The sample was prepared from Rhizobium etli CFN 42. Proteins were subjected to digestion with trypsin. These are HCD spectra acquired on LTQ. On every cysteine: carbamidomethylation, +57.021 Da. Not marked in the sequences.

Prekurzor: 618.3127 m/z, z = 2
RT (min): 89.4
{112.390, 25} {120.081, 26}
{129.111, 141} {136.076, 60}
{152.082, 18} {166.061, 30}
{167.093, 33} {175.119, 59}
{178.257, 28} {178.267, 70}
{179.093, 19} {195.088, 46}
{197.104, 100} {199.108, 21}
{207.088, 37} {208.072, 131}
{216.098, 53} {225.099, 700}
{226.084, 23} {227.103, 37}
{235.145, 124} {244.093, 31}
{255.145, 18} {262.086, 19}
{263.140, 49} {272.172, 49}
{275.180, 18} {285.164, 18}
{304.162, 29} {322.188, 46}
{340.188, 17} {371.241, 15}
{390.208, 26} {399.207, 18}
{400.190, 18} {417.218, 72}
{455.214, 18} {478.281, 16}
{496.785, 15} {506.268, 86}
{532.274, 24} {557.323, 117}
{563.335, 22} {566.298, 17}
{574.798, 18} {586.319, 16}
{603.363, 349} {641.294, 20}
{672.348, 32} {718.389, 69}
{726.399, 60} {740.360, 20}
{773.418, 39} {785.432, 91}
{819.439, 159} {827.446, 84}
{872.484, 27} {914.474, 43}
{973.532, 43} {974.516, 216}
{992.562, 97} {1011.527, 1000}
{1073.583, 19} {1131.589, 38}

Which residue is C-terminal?
Arginine, written R.

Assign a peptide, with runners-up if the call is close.
SHPELDWVPR 99%

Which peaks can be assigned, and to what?
1011.527: y8
225.099: b2
557.323: y4
197.104: a2
785.432: y6
506.268: y8++
175.119: y1
272.172: y2
914.474: y7
207.088: b2-H2O
227.103: internal PE
672.348: y5
199.108: internal PE-CO
740.360: internal PELDWV
641.294: internal PELDW
455.214: internal PELD
255.145: y2-NH3
574.798: y9++
340.188: internal PEL
371.241: y3